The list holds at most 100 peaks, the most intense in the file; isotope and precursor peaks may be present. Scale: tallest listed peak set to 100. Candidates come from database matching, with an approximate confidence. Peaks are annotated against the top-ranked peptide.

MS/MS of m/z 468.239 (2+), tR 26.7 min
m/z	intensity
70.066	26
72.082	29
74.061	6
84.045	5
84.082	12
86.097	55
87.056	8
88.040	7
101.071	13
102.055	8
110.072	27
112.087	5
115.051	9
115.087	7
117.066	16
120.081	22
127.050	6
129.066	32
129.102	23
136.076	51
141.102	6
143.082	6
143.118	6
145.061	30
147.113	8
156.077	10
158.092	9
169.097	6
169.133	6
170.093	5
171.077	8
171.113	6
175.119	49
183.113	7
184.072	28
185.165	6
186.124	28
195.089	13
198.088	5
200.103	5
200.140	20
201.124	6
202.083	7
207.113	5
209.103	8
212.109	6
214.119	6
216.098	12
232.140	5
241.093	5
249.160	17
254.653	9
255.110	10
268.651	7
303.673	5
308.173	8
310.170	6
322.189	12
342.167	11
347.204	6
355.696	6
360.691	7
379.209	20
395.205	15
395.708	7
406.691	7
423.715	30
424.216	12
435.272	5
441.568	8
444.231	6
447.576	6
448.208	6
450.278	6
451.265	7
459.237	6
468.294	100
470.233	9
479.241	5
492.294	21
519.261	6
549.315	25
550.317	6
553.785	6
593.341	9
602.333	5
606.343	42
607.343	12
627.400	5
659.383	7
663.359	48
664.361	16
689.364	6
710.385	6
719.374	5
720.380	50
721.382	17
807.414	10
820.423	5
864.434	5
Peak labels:
L/I immonium: 86.097
internal-GG-CO: 87.056
a(2): 101.071
R-NH3 immonium: 112.087
internal-GG: 115.051
internal-GS-CO: 117.066
F immonium: 120.081
internal-GS-H2O: 127.050
b(2): 129.066
internal-GL-CO: 143.118
internal-GS: 145.061
y(1)-NH3: 158.092
internal-GL: 171.113
y(1): 175.119
internal-GSG-H2O: 184.072
b(3)-H2O: 198.088
internal-GSG: 202.083
b(3): 216.098
b(4)-H2O: 255.110
y(6)++: 303.673
y(2): 322.189
y(8)++: 360.691
y(9)-H2O++: 395.205
y(9)-H2O++ M+1: 395.708
y(10)-H2O++: 423.715
y(10)-H2O++ M+1: 424.216
y(3): 435.272
parent-H2O++: 459.237
y(4): 492.294
y(5): 549.315
y(5) M+1: 550.317
y(6): 606.343
y(6) M+1: 607.343
y(7): 663.359
y(7) M+1: 664.361
y(8): 720.380
y(8) M+1: 721.382
y(9): 807.414
y(10): 864.434
Match: AGSGGGGGLFR (99%)
Mods: none; Formula: C39H62N14O13; Monoisotopic mass: 934.4621 Da; Explained intensity: 50%; Backbone bonds with an ion: 10 of 10; Species: Frankia alni; Measured neutral mass: 934.463 Da; Residues whose order the peaks leave open: none

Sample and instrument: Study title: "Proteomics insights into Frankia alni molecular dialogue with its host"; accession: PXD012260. Organism of origin: Frankia alni ACN14a. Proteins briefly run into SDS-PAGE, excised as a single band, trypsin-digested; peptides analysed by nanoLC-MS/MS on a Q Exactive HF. Experimental condition: strain: ACN14a. Protein cleavage by trypsin.